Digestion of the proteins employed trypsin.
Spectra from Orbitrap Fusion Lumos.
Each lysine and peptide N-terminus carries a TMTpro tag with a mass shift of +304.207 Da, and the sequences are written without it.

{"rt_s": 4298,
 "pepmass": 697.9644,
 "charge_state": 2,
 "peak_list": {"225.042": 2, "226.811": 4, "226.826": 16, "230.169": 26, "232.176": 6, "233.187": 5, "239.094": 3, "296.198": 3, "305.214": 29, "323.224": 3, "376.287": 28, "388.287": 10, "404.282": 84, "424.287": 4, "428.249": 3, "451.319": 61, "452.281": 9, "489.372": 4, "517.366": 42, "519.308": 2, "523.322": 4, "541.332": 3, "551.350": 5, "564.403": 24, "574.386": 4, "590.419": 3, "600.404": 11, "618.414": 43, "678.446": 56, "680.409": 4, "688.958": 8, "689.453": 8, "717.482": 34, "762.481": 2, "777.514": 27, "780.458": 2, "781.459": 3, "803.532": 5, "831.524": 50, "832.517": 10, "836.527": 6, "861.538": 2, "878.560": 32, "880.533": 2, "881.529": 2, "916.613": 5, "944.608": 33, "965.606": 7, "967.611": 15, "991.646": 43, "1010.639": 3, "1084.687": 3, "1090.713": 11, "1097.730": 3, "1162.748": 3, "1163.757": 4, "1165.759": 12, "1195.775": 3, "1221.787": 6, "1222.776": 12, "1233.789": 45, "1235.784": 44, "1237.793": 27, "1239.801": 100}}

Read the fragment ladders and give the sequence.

In neutral form, the 2+ precursor at m/z 697.9644 has a mass of 1393.914 Da.

y ladder, read from the C-terminal end, beginning with water plus a proton (19.018):
y1 451.319: +432.301 = K(+304.21)
y2 564.403: +113.084 = L/I
y3 678.446: +114.043 = N
y4 777.514: +99.068 = V
y5 878.560: +101.046 = T
y6 991.646: +113.086 = L/I
From the last y ion to the intact peptide (MH+): 403.28 = V with the terminal +304.21

Stepping through the b ions from the N-terminus, beginning from a proton (1.007):
b1 404.282: +403.275 = V with the terminal +304.21
b2 517.366: +113.084 = L/I
b3 618.414: +101.048 = T
b4 717.482: +99.068 = V
b5 831.524: +114.042 = N
b6 944.608: +113.084 = L/I
Delta (MH+ - H2O - last b): 432.30 = K(+304.21)

This spectrum was matched to VLTVNIK, which has a computed mass of 1393.915 Da. The masses do not tell L from I, so that choice is not read from the ladders.

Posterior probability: 0.99
Fragment matches: 305.214 tag ion, 376.287 a1, 404.282 b1, 428.249 int(LTVN), 451.319 y1, 489.372 a2, 517.366 b2, 564.403 y2, 590.419 a3, 600.404 b3-H2O, 618.414 b3, 678.446 y3, 688.958 p-H2O 2+, 689.453 p-NH3 2+, 717.482 b4, 777.514 y4, 803.532 a5, 831.524 b5, 861.538 y5-NH3, 878.560 y5, 916.613 a6, 944.608 b6, 991.646 y6